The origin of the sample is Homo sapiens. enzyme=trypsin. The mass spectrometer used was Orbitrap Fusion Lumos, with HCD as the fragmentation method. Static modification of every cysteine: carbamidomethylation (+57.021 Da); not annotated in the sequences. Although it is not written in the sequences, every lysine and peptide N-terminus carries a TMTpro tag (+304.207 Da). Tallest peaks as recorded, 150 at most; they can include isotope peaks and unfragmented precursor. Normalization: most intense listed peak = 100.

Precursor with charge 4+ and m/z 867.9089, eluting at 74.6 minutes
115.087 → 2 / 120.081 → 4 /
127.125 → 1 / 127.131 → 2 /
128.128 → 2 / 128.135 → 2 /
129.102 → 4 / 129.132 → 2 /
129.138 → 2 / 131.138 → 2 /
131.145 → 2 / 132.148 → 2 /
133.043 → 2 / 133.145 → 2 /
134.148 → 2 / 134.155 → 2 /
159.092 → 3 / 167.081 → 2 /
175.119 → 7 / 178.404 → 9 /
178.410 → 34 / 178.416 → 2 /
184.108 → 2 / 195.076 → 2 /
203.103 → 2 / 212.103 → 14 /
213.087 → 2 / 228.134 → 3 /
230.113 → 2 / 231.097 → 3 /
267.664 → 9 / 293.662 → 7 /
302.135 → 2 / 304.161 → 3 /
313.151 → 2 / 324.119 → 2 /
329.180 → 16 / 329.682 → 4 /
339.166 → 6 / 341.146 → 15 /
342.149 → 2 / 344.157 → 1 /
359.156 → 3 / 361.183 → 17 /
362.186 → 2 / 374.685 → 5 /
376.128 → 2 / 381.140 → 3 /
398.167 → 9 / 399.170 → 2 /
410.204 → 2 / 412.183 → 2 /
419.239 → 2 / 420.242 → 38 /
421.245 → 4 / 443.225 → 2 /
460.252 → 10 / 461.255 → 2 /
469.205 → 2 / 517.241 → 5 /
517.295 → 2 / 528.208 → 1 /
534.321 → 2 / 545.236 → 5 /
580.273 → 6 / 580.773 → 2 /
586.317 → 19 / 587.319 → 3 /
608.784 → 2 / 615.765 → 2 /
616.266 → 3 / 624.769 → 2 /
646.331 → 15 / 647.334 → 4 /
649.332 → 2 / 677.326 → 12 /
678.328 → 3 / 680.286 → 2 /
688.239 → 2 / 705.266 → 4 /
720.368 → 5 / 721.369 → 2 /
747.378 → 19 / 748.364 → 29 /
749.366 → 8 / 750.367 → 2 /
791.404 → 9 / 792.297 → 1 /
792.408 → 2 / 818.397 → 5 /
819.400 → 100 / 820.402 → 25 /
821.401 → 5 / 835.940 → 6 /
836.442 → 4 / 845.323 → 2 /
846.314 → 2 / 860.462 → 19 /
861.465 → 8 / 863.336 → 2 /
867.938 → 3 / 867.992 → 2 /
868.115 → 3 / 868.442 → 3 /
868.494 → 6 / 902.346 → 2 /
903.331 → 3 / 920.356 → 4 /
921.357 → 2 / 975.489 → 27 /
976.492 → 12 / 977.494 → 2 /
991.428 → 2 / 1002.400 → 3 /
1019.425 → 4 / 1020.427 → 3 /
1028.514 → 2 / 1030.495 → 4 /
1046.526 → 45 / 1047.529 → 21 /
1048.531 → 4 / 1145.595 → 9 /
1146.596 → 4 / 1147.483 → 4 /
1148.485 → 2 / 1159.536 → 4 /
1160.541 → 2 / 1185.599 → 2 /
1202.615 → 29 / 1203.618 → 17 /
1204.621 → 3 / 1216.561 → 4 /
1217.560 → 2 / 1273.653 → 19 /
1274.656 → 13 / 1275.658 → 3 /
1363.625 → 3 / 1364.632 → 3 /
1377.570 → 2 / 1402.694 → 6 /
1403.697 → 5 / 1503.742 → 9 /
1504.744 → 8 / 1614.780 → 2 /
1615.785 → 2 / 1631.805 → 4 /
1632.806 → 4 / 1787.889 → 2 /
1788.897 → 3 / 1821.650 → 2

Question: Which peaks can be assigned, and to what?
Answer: 819.400 is b5, 1046.526 is y9, 420.242 is b1, 748.364 is b4, 1202.615 is y11, 975.489 is y8, 820.402 is b5 M+1, 1047.529 is y9 M+1, 860.462 is y7, 747.378 is y6, 1273.653 is y12, 1203.618 is y11 M+1, 361.183 is y3, 329.180 is internal VQT, 646.331 is y5, 341.146 is internal PNE, 212.103 is internal PN, 1274.656 is y12 M+1, 976.492 is y8 M+1, 677.326 is b3, 460.252 is y4, 1503.742 is y14, 398.167 is internal PNEG, 791.404 is a5, 1145.595 is y10, 1504.744 is y14 M+1, 749.366 is b4 M+1, 861.465 is y7 M+1, 175.119 is y1, 1402.694 is y13, 821.401 is b5 M+2, 545.236 is internal PNEGF, 720.368 is a4, 1403.697 is y13 M+1, 1146.596 is y10 M+1, 647.334 is y5 M+1, 1159.536 is b8, 1048.531 is y9 M+2, 421.245 is b1 M+1, 1030.495 is b7, 1632.806 is y15 M+1, 1631.805 is y15, 120.081 is Imm-F, 705.266 is internal PNEGFC, 1216.561 is b9, 1204.621 is y11 M+2, 1363.625 is b10, 359.156 is internal QTE, 1364.632 is b10 M+1, 1275.658 is y12 M+2, 228.134 is internal VQ, 231.097 is internal TE, 159.092 is Imm-W, 678.328 is b3 M+1, 1788.897 is y17 M+1, 304.161 is y2, 1614.780 is y15-NH3, 1787.889 is y17, 443.225 is y4-NH3, 131.138 is tag reporter, 133.043 is Imm-C(cam), 129.132 is tag reporter, 412.183 is internal APNE, 184.108 is internal PN-CO, 1217.560 is b9 M+1, 792.408 is a5 M+1, 213.087 is internal TE-H2O, 461.255 is y4 M+1, 1160.541 is b8 M+1, 977.494 is y8 M+2, 362.186 is y3 M+1, 134.155 is tag reporter, 230.113 is internal QT, 721.369 is a4 M+1, 1028.514 is y9-H2O, 127.131 is tag reporter, 132.148 is tag reporter, 133.145 is tag reporter, 517.295 is b2, 342.149 is internal PNE M+1, 128.135 is tag reporter, 302.135 is internal TEA, 376.128 is internal CSAG, 750.367 is b4 M+2, 1185.599 is y11-NH3, 128.128 is tag reporter, 649.332 is a3, 1615.785 is y15-NH3 M+1, 399.170 is internal PNEG M+1, 203.103 is internal TE-CO, 134.148 is tag reporter, 129.138 is tag reporter, 131.145 is tag reporter, 344.157 is y3-NH3, 127.125 is tag reporter

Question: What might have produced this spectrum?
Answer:
#1 DPCAAPNEGFCSAGVQTEAGVADLTWVGER [secure]